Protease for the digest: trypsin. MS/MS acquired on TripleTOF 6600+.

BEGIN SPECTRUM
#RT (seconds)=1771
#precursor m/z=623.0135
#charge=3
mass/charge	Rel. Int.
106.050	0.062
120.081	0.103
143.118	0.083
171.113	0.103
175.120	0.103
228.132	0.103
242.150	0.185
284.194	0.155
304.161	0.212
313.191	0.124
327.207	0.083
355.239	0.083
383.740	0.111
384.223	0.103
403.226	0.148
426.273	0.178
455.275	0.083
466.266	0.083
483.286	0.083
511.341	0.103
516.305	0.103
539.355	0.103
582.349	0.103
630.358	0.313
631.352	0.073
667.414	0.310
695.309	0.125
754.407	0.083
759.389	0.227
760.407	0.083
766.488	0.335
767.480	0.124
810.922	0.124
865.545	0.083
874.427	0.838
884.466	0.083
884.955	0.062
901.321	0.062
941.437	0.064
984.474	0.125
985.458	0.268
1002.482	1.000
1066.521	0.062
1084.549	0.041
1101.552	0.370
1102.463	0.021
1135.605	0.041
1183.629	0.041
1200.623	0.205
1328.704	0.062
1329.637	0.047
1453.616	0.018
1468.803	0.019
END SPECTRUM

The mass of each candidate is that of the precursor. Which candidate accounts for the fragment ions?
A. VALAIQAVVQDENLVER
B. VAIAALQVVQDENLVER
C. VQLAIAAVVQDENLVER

B, peptide VAIAALQVVQDENLVER. Matched b and y ions by option: 17 for A, 20 for B and 15 for C.

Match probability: 99%
Peaks accounted for: 143.118 -> a2 | 171.113 -> b2 | 175.120 -> y1 | 242.150 -> int(LQ) | 284.194 -> b3 | 304.161 -> y2 | 355.239 -> b4 | 384.223 -> int(AALQ) | 403.226 -> y3 | 426.273 -> b5 | 516.305 -> y4 | 539.355 -> b6 | 630.358 -> y5 | 667.414 -> b7 | 759.389 -> y6 | 766.488 -> b8 | 865.545 -> b9 | 874.427 -> y7 | 884.466 -> y16++ | 984.474 -> y8-H2O | 985.458 -> y8-NH3 | 1002.482 -> y8 | 1101.552 -> y9 | 1200.623 -> y10 | 1328.704 -> y11